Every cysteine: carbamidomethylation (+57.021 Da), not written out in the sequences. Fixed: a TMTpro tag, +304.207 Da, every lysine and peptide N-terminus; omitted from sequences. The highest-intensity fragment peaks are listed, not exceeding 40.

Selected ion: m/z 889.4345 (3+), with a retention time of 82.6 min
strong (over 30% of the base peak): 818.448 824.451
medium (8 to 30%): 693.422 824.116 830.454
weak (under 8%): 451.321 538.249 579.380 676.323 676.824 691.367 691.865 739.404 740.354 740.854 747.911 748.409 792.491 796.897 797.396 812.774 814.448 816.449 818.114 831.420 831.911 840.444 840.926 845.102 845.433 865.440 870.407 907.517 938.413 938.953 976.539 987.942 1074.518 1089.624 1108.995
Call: EHS(ph)SIHLYQLS(ph)DVNQK
How sure: tentative
Alternatives: EHSS(ph)IHLYQLS(ph)DVNQK [tentative]
From protein: Zinc finger protein, putative (PF3D7_1008100, Q8IJW2); Position in protein: 2679-2694; Organism: Plasmodium falciparum; Observed mass: 2665.282 Da
Fragment matches (first sequence):
451.321: y1
579.380: y2
693.422: y3
792.491: y4
907.517: y5
1074.518: y6
538.249: b6²⁺
676.323: b8²⁺
740.354: b9²⁺
796.897: b10²⁺
976.539: y6-H3PO4
1089.624: y7-H3PO4
691.367: b9-H3PO4²⁺
747.911: b10-H3PO4²⁺
676.824: b8²⁺ iso1
691.865: b9-H3PO4²⁺ iso1
740.854: b9²⁺ iso1
748.409: b10-H3PO4²⁺ iso1
797.396: b10²⁺ iso1

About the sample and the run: Sample organism: Plasmodium falciparum 3D7. Conditions of this sample: strain: 3D7; material: schizonts; treatment: compound 2 for 2 h then washout for 15 min; extract: phosphopeptides (SMOAC TiO2 and Fe-NTA), high pH reversed-phase fraction; tmt mix: PKG-GFP control, pkg T695A and pkg T695E lines (rapamycin treated), 3 biological x 2 technical replicates; fraction: 4. Cleavage enzyme: trypsin. Instrument used: Orbitrap Eclipse. Fragmentation used: CID.